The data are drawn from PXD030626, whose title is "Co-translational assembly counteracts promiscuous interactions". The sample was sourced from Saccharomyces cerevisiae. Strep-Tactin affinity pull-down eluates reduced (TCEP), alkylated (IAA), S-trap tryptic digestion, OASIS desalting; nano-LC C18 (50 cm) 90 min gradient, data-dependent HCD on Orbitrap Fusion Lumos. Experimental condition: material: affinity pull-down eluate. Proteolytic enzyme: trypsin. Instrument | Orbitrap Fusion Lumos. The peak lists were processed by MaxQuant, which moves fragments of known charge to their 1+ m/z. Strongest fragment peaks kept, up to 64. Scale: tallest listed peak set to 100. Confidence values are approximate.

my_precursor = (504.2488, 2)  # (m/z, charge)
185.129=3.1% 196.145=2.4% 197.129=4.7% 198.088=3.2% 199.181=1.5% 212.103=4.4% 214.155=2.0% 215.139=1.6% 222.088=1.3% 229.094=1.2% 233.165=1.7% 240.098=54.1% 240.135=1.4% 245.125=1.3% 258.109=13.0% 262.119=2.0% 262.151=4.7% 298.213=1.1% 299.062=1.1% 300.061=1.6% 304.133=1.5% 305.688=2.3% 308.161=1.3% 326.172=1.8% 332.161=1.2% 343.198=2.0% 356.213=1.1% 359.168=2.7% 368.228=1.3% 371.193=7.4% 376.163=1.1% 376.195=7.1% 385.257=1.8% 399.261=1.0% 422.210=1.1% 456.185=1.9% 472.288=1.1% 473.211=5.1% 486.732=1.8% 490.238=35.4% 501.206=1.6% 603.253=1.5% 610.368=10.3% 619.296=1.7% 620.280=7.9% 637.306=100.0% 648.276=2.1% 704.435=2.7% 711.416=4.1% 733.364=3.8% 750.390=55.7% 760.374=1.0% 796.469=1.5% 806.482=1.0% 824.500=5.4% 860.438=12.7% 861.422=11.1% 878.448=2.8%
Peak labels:
262.151: y2
376.195: y3
490.238: y4
637.306: y5
750.390: y6
878.448: y7
258.109: b2
371.193: b3
245.125: y2-17
359.168: y3-17
473.211: y4-17
619.296: y5-18
620.280: y5-17
733.364: y6-17
860.438: y7-18
861.422: y7-17
240.098: b2-18
343.198: a3
229.094: NN internal
262.119: FN internal
376.163: FNN internal
Peptide call: [Acetyl]-SQLFNNSR, 99%
PTMs: acetylation on the N-terminus | Formula: C42H66N14O15 | Backbone bonds with an ion: 6 of 7 | Source protein: T-complex protein 1 subunit alpha (TCP1, P12612) | Taxon: Saccharomyces cerevisiae | Neutral mass: 1006.483 Da | Residues whose order the peaks leave open: S7-R8